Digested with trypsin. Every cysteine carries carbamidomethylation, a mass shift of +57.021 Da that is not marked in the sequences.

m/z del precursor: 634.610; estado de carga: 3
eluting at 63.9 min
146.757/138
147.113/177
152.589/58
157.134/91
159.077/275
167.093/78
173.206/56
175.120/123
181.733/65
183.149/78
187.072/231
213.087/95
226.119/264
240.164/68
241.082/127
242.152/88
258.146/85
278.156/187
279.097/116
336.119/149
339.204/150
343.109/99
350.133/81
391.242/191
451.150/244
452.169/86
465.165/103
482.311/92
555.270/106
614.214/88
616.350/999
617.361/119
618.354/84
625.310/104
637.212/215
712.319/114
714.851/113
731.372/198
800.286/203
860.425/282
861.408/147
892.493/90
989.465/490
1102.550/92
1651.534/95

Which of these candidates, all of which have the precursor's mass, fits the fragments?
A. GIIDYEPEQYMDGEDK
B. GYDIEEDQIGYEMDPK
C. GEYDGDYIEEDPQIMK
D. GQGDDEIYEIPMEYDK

The answer is C. Matched b and y ions per candidate: 1 for A, 2 for B, 13 for C and 1 for D.

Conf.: secure
Ions assigned: 147.113 -> y1, 159.077 -> a2, 187.072 -> b2, 213.087 -> DP internal, 226.119 -> PQ internal, 242.152 -> QI internal, 278.156 -> y2, 279.097 -> YD internal, 336.119 -> YDG internal, 339.204 -> PQI internal, 350.133 -> b3, 391.242 -> y3, 451.150 -> YDGD internal, 465.165 -> b4, 616.350 -> y5, 637.212 -> b6, 731.372 -> y6, 800.286 -> b7, 860.425 -> y7, 989.465 -> y8, 1102.550 -> y9